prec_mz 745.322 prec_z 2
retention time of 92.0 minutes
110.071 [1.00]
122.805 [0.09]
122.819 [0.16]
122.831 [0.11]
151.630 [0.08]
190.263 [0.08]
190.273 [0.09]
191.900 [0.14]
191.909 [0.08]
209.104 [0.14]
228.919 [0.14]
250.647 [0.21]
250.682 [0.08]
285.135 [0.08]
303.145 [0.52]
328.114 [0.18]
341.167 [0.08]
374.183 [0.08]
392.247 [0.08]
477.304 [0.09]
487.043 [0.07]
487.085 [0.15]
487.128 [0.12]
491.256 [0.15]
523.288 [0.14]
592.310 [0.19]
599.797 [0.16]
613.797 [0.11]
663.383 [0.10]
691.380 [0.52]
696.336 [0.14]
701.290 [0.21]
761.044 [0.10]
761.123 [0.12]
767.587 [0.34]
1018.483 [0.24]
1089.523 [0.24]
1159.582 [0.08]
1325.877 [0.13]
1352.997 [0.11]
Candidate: [TMTpro]-SMS[Phospho]VPDDAHF
Reliability: confident
Lower-ranked matches: nothing close
Modified residues: a TMTpro tag on the N-terminus and phosphorylation on S3; Formula: C55[13C]7H94N13[15N]2O23PS; Bonds covered: 5 of 9; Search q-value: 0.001; Taxon: Mus musculus; Measured neutral mass: 1488.629 Da; Order taken from the database: S3-V4, P5-D7, H9-F10
Peaks accounted for: {"110.071": "Imm-H", "209.104": "internal AH", "285.135": "y2-H2O", "303.145": "y2", "328.114": "internal PDD", "374.183": "y3", "392.247": "b1", "523.288": "b2", "592.310": "b3-H3PO4", "613.797": "b9-H3PO4 2+", "691.380": "b4-H3PO4", "696.336": "precursor-H3PO4 2+", "701.290": "y6", "1018.483": "b7-H3PO4", "1089.523": "b8-H3PO4"}

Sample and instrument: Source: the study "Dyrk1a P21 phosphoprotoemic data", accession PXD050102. Organism of origin: Mus musculus. The sample: material: whole brain; time: postnatal day 21; extract: phosphopeptide immunoaffinity enrichment. Proteins were digested with trypsin. MS/MS on Orbitrap Fusion, fragmentation by HCD.